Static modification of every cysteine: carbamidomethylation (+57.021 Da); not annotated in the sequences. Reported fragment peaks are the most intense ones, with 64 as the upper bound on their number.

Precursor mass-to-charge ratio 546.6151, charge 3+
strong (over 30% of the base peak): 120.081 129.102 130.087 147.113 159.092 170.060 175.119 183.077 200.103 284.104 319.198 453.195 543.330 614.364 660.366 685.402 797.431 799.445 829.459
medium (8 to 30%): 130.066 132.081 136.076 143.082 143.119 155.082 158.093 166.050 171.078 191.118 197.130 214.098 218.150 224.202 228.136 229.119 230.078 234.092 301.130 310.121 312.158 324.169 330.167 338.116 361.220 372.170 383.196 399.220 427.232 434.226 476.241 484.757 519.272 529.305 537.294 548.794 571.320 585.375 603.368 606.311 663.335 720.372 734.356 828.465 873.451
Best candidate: AQLNDADLHGQQSLK (confidence 0.99)
Error: +4.0 ppm
Share of listed intensity explained: 24%
Cleavages seen: 7 of 14
From protein: Secreted protein (OGH68_12140, A0ABY6IKR0)
Residues: 240-254
Organism: Streptomyces peucetius
Order taken from the database: A1-Q2, A6-L8, G10-L14
Peak identities: 129.102 = y1-H2O, 130.087 = y1-NH3, 147.113 = y1, 183.077 = b2-NH3, 200.103 = b2, 399.220 = y7++, 427.232 = b4, 548.794 = y10++, 606.311 = y11++, 660.366 = y6, 663.335 = y12++, 797.431 = y7

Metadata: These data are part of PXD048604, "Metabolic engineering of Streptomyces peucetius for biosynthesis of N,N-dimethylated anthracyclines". Material from Streptomyces peucetius subsp. caesius was analysed. Digestion protease: trypsin. How were the spectra acquired? On Q Exactive HF, using HCD.